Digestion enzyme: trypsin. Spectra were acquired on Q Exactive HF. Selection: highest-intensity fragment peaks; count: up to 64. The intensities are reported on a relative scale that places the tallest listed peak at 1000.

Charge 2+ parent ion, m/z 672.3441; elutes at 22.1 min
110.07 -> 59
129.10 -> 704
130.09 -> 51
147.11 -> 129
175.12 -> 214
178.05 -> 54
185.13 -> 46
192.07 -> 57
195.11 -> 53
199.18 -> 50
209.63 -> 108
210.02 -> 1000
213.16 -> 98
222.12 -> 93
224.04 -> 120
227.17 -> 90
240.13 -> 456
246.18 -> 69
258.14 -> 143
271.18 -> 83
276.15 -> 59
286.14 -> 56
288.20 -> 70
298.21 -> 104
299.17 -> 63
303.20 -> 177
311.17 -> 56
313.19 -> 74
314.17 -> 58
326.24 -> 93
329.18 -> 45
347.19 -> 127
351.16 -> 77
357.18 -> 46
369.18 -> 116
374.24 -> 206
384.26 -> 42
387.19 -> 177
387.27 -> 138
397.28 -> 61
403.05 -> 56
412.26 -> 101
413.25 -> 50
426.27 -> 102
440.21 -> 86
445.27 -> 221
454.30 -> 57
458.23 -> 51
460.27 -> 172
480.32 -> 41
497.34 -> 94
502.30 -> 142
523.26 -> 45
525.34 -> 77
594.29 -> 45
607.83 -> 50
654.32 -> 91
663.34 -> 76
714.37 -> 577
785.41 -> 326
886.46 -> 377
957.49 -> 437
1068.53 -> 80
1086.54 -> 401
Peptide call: EKEATAPDDVIR (firm, 99%)
Mods: none | Mass error: +0.6 ppm | Share of listed intensity explained: 44% | Backbone bonds with an ion: 10 of 11 | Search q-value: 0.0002
Assignments: y6 (714.37), b2-H2O (240.13), y9 (957.49), y10 (1086.54), y8 (886.46), y7 (785.41), y1 (175.12), b3 (387.19), b2 (258.14), y4 (502.30), y3 (387.27), b3-H2O (369.18), int. VI (213.16), b4-H2O (440.21), y2-NH3 (271.18), y10-H2O (1068.53), parent-H2O^2 (663.34), y2 (288.20), b4 (458.23), y11^2 (607.83)